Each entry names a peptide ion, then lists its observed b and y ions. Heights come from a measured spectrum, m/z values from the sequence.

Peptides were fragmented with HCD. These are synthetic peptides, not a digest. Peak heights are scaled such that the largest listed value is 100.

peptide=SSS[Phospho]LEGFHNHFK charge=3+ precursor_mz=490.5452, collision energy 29
508.241 = 100 "y8++"
564.783 = 69 "y9++"
443.720 = 64 "y7++"
175.071 = 59 "b2"
147.113 = 54 "y1"
886.432 = 50 "y7"
294.181 = 47 "y2"
545.283 = 39 "y4"
682.342 = 36 "y5"
648.282 = 28 "y10++"
341.675 = 25 "y5++"
431.240 = 18 "y3"
1015.474 = 17 "y8"
829.410 = 11 "y6"
415.209 = 10 "y6++"
342.070 = 9 "b3"

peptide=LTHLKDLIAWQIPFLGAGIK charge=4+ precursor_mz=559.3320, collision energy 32
802.482 = 100 "y8"
401.745 = 49 "y8++"
558.361 = 30 "y6"
660.377 = 27 "b11++"
445.277 = 24 "y5"
705.429 = 22 "y7"
596.348 = 21 "b10++"
1005.609 = 14 "b9"
503.308 = 13 "b9++"
934.572 = 10 "b8"
352.198 = 6 "b3"
465.282 = 6 "b4"
821.488 = 6 "b7"
317.218 = 5 "y3"
388.255 = 5 "y4"
397.901 = 5 "b10+++"
597.350 = 5 "b15+++"
628.377 = 5 "y17+++"
716.919 = 5 "b12++"
147.113 = 4 "y1"
467.790 = 4 "b8++"
708.404 = 4 "b6"
1191.688 = 4 "b10"
458.287 = 3 "y9++"
215.139 = 2 "b2"
411.248 = 2 "b7++"
915.566 = 2 "y9"
260.197 = 1 "y2"
440.587 = 1 "b11+++"

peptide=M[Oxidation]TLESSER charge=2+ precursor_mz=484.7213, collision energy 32
607.268 = 100 "y5"
720.352 = 84 "y6"
478.226 = 67 "y4"
249.090 = 29 "b2"
821.400 = 22 "y7"
175.119 = 17 "y1"
391.194 = 13 "y3"
362.174 = 8 "b3"
304.162 = 3 "y2"
360.680 = 3 "y6++"

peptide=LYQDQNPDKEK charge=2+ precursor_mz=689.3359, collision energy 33
973.458 = 100 "y8"
632.794 = 90 "y10++"
616.330 = 71 "y5"
1101.517 = 70 "y9"
551.262 = 63 "y9++"
277.155 = 47 "b2"
730.373 = 38 "y6"
404.250 = 36 "y3"
858.432 = 32 "y7"
1102.516 = 31 "b9"
551.762 = 29 "b9++"
147.113 = 21 "y1"
276.155 = 18 "y2"
520.240 = 16 "b4"
762.342 = 15 "b6"
405.213 = 14 "b3"
1264.580 = 10 "y10"
1231.559 = 9 "b10"
429.719 = 7 "y7++"
519.277 = 6 "y4"
648.299 = 6 "b5"
487.233 = 4 "y8++"

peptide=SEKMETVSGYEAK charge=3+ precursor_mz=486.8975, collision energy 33
654.309 = 100 "y6"
567.277 = 35 "y5"
706.308 = 33 "b6"
218.150 = 32 "y2"
510.256 = 17 "y4"
347.193 = 11 "y3"
605.260 = 11 "b5"
147.113 = 10 "y1"
217.082 = 9 "b2"
476.217 = 8 "b4"
753.378 = 8 "y7"
327.658 = 6 "y6++"
353.657 = 5 "b6++"
345.177 = 4 "b3"
621.805 = 3 "y11++"
805.376 = 3 "b7"
854.425 = 2 "y8"
255.632 = 1 "y4++"
446.708 = 1 "b8++"

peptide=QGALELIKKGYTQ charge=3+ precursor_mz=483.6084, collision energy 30
147.076 = 100 "y1"
540.308 = 71 "y9++"
596.850 = 58 "y10++"
724.399 = 45 "y6"
475.787 = 40 "y8++"
660.880 = 37 "y12++"
632.369 = 29 "y11++"
248.124 = 23 "y2"
596.304 = 19 "y5"
837.483 = 19 "y7"
651.874 = 14 "b12++"
419.245 = 11 "y7++"
362.703 = 9 "y6++"
950.567 = 8 "y8"
257.124 = 6 "b3"
186.087 = 4 "b2"
612.335 = 4 "b6"
427.261 = 3 "b8++"

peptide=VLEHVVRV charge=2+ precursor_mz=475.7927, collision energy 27
426.259 = 100 "y7++"
738.426 = 64 "y6"
369.716 = 51 "y6++"
609.383 = 42 "y5"
305.195 = 41 "y5++"
213.160 = 31 "b2"
472.324 = 31 "y4"
373.256 = 18 "y3"
417.253 = 14 "b7++"
479.261 = 11 "b4"
851.510 = 9 "y7"
274.187 = 7 "y2"
578.330 = 7 "b5"
342.202 = 5 "b3"
677.398 = 3 "b6"

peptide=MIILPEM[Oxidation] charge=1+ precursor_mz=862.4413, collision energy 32
392.149 = 100 "y3"
245.132 = 40 "b2"
358.216 = 24 "b3"
166.053 = 20 "y1"
505.233 = 17 "y4"
295.096 = 8 "y2"